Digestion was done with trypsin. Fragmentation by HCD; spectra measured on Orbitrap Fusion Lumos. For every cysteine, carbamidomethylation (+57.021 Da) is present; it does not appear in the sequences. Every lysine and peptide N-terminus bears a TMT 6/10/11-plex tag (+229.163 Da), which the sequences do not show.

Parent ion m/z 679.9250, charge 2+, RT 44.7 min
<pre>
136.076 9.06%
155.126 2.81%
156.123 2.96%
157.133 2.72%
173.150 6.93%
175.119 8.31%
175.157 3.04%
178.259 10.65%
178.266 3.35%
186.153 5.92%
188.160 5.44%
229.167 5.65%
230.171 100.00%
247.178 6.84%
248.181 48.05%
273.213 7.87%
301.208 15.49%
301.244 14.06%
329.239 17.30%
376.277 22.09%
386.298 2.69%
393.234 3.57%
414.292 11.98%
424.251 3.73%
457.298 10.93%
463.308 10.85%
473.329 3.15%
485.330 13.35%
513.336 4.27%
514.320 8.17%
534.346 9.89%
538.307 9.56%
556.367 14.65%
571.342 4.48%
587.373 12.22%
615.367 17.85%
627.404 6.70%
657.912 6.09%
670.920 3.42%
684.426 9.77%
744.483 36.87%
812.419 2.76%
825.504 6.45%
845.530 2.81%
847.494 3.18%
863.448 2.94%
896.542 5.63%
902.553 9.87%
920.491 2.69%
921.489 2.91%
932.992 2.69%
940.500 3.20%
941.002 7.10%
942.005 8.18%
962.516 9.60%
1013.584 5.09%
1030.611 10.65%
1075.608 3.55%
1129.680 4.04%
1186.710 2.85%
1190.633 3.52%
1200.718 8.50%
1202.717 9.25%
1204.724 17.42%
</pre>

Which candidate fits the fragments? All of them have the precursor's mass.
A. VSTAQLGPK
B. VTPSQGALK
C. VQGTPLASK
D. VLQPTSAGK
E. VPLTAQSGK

C, sequence VQGTPLASK.

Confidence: very high
Ion assignments: 376.28 y1, 463.31 y2, 534.35 y3, 744.48 y5, 845.53 y6, 902.55 y7, 1030.61 y8, 329.24 b1, 457.30 b2, 514.32 b3, 615.37 b4, 825.50 b6, 896.54 b7, 1013.58 y8-NH3, 301.24 a1, 587.37 a4, 670.92 precursor-H2O 2+, 230.17 intact tag
Further peaks fit a co-eluting peptide: ALAAAGYDVEKNNSR/3 at m/z 679.71, with 175.12 y1, 414.29 b2, 485.33 b3, 556.37 b4, 627.40 b5, 684.43 b6, 847.49 b7, 962.52 b8, 1075.61 y7, 1190.63 b10